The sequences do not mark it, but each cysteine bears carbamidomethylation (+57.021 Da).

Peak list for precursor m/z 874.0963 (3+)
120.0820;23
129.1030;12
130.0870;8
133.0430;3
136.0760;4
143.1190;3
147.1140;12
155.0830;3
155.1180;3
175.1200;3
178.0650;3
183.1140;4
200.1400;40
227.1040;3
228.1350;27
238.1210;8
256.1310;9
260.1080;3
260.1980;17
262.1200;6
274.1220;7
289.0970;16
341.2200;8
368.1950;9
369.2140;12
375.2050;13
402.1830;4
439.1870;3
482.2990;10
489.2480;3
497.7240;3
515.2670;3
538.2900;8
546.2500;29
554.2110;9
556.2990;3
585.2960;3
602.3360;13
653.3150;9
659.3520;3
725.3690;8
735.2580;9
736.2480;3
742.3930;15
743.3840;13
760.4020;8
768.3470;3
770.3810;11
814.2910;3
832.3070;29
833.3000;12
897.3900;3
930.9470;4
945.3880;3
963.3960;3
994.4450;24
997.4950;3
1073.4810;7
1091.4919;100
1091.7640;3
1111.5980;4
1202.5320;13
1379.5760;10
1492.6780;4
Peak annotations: 147.1140 is y1+ +K, 260.1980 is y2+ +L, 538.2900 is y4+ +YD, 653.3150 is y5+ +D, 768.3470 is y6+ +D, 897.3900 is y7+ +E, 994.4450 is y8+ +P, 497.7240 is y8++, 1091.4919 is y9+ +P, 546.2500 is y9++, 1379.5760 is y11+ +CQ, 1492.6780 is y12+ +I, 930.9470 is y16++, 228.1350 is b2+ +NI, 375.2050 is b3+ +F, 489.2480 is b4+ +N, 602.3360 is b5+ +L, 760.4020 is b7+ +SA, 129.1030 is y1-H2O+, 130.0870 is y1-NH3+, 1073.4810 is y9-H2O+, 1202.5320 is y10-NH3+, 742.3930 is b7-H2O+, 743.3840 is b7-NH3+, 1111.5980 is b11-NH3+, 200.1400 is a2+, 155.0830 is internal PG, 227.1040 is internal PE, 238.1210 is internal SAP-H2O, 256.1310 is internal SAP, 262.1200 is internal FN, 274.1220 is internal IC, 289.0970 is internal CQ, 369.2140 is internal LSAP, 402.1830 is internal ICQ, 439.1870 is internal PPED, 482.2990 is internal PGTII, 515.2670 is internal IICQ, 554.2110 is internal PPEDD, 120.0820 is Imm-F, 133.0430 is Imm-C(cam), 136.0760 is Imm-Y
Sequence: NIFNLSAPGTIICQPPEDDYDLK [99%]
PTMs: only the fixed ones; Explained intensity: 80%; Bond coverage: 15 of 22; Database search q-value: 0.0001; Measured neutral mass: 2619.267 Da

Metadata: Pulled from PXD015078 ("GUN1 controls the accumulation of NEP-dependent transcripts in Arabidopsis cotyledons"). The sample comes from Arabidopsis thaliana. Sample details: strain: Col-0; genotype: wild type; material: seedlings (cotyledons); treatment: none (no lincomycin); time: 6 days after sowing; extract: soluble protein fraction. Digestion enzyme: trypsin. The instrument was Q Exactive.